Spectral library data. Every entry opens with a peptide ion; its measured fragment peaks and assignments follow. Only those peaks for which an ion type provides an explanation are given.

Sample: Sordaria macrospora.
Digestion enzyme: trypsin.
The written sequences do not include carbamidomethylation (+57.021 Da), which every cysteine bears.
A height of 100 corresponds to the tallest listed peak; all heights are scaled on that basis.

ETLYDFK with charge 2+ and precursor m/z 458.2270
74.06	2	imm. T
84.04	8	imm. E-18
84.08	10	imm. K-17
86.10	100	imm. L/I
102.06	8	a1
120.08	20	imm. F
129.10	22	y1-18
130.09	9	y1-17
136.08	55	imm. Y
147.11	27	y1
187.14	7	internal TL-28
203.10	7	a2
213.09	13	b2-18
215.14	5	internal TL
231.09	2	b2
276.17	8	y2-18
277.15	6	y2-17
279.10	9	internal YD
294.18	79	y2
326.17	3	b3-18
343.18	4	y5^2
391.20	2	y3-18
392.18	13	y3-17
409.21	39	y3
554.26	3	y4-18
572.27	54	y4
685.35	18	y5
Estimated confidence: 0.99